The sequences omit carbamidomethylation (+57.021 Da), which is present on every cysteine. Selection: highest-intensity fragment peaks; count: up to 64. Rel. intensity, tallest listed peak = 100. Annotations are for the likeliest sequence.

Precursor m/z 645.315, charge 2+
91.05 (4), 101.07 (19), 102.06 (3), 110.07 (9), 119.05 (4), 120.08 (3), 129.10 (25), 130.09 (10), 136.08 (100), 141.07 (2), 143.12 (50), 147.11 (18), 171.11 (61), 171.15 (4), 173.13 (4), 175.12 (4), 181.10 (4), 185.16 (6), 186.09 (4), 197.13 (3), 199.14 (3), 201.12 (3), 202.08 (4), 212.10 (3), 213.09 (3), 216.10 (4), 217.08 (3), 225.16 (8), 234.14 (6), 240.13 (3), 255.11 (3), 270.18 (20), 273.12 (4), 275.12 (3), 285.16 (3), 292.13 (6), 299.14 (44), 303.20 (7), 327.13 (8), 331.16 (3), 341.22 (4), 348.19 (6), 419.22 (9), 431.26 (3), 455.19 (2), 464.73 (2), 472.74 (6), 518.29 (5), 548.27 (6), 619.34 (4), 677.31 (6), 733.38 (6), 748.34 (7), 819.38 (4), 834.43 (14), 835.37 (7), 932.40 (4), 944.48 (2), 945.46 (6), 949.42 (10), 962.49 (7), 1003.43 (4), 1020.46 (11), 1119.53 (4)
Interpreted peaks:
* 171.11 = b2
* 143.12 = a2
* 129.10 = y1-H2O
* 270.18 = b3
* 147.11 = y1
* 1020.46 = y10
* 130.09 = y1-NH3
* 949.42 = y9
* 419.22 = y4
* 748.34 = y7
* 348.19 = y3
* 677.31 = y6
* 548.27 = y5
* 234.14 = y2
* 1003.43 = y10-NH3
* 1119.53 = y11
* 341.22 = b4
* 273.12 = int(ANS)
* 932.40 = y9-NH3
* 285.16 = int(VAN)
* 255.11 = int(ANS-H2O)
* 102.06 = E immonium
* 331.16 = y3-NH3
Proposed sequence: AVVANSAEEANSK
Match confidence: 0.90
Other contenders: none in contention
Modifications: none
Elemental formula: C52H88N16O22
Calculated monoisotopic mass: 1288.6259 Da
Share of listed intensity explained: 45%
Cleavages seen: 10 of 12
Precursor neutral mass: 1288.615 Da

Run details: Enzyme: trypsin. Recorded with HCD fragmentation (instrument: Q Exactive).